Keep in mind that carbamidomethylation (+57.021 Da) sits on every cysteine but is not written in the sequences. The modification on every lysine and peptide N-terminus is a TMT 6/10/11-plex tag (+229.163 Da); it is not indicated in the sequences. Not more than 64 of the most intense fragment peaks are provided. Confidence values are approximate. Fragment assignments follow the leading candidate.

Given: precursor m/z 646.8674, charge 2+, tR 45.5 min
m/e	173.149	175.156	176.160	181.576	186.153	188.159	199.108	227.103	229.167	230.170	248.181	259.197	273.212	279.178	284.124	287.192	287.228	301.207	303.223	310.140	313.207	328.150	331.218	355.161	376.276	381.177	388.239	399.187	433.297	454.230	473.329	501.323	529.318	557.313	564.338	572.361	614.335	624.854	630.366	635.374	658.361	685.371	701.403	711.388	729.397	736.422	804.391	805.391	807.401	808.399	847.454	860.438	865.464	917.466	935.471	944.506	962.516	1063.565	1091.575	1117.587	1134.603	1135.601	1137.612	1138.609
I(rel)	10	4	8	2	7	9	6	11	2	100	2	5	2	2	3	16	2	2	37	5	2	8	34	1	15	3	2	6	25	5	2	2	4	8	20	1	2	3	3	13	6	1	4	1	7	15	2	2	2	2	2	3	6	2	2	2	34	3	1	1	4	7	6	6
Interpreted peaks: y1 = 376.276, y2 = 433.297, y3 = 564.338, y4 = 635.374, y5 = 736.422, y6 = 865.464, y7 = 962.516, b1 = 331.218, b3 = 557.313, b4 = 658.361, b5 = 729.397, b6 = 860.438, b7 = 917.466, y6-H2O = 847.454, y7-H2O = 944.506, b5-H2O = 711.388, a1 = 303.223, a3 = 529.318, a4 = 630.366, a5 = 701.403, int. PE-CO = 199.108, int. PE = 227.103, int. PET-H2O = 310.140, int. PET = 328.150, int. PETA = 399.187, tag ion = 230.170
Possible identities: {"TPETAMGK": "confident, 99%"}
Modifications: only the fixed ones | Calculated monoisotopic mass: 1291.7212 Da | Precursor mass error: -0.7 ppm | Explained intensity: 73% | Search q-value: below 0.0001 | Protein: Neutral amino acid transporter A (Slc1a4, O35874) | Taxon: Mus musculus | Observed mass: 1291.720 Da

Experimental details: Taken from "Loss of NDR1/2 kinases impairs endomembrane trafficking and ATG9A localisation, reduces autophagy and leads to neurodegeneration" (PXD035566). Biological source: Mus musculus. Hippocampus lysis, trypsin digestion, TMT 10-plex labelling, pooling, C18 cleanup, sequential TiO2/Fe-NTA phosphoenrichment (flow-through for total proteome), high-pH reversed-phase fractionation; DDA on Orbitrap Eclipse with HCD MS2 or SPS MS3. The proteins underwent trypsin digestion. Instrument and fragmentation method: Orbitrap Eclipse, HCD.